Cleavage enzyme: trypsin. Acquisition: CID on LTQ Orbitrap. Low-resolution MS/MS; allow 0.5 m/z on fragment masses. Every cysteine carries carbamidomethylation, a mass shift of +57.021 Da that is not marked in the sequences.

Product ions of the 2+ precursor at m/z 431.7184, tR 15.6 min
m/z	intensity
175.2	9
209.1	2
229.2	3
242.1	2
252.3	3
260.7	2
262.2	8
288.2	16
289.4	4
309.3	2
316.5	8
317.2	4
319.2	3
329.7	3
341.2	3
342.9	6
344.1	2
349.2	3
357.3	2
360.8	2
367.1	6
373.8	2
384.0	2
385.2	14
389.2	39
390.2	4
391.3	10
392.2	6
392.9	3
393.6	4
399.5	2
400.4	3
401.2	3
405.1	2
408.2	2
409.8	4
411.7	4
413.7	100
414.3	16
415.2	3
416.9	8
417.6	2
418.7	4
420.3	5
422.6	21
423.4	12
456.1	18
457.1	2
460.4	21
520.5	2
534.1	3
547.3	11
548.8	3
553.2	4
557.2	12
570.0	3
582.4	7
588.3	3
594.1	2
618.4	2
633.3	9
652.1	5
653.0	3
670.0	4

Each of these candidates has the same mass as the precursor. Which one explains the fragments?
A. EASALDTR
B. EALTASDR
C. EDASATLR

C - EDASATLR. b and y ions matched: 5 for A, 4 for B and 9 for C.

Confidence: 0.99
Labelled peaks:
- y1, 175.2
- y2, 288.2
- b4-18, 385.2
- y3, 389.2
- y3 isotope, 390.2
- prec-18(2+), 422.6
- y4, 460.4
- y5, 547.3
- b6-18, 557.2
- y6, 618.4